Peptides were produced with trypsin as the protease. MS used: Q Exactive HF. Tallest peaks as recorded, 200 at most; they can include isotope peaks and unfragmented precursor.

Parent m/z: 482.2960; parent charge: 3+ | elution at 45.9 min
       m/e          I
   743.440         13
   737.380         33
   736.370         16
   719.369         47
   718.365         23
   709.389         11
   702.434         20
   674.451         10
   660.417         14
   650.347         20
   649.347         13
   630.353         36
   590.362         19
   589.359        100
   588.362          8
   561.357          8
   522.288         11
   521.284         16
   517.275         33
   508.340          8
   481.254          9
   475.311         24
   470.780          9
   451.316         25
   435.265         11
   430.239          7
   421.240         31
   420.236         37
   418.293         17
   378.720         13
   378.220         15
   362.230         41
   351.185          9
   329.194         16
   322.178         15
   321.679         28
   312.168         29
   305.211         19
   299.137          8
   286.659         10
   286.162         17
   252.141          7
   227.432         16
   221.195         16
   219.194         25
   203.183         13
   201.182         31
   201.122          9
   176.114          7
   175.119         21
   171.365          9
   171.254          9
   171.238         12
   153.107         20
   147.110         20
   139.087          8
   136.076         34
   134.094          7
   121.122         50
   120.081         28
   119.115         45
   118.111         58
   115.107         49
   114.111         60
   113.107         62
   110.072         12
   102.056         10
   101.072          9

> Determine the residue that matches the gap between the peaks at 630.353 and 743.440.
Subtraction gives 113.087, which matches the residue mass of leucine or isoleucine (L/I) (113.084).

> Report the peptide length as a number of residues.
11 amino acid residues.

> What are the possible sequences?
[iTRAQ8plex]-GINILISTPGR 0.99

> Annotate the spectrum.
reporter 113.107, reporter 114.111, reporter 115.107, reporter 118.111, reporter 119.115, reporter 121.122, y1 175.119, tag ion 305.211, y3-NH3 312.168, y3 329.194, b1 362.230, y4 430.239, b2 475.311, y5 517.275, a3 561.357, b3 589.359, b3 isotope 590.362, y6 630.353, a4 674.451, b4 702.434, y7 743.440

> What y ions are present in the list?
y1, y3, y4, y5, y6 and y7.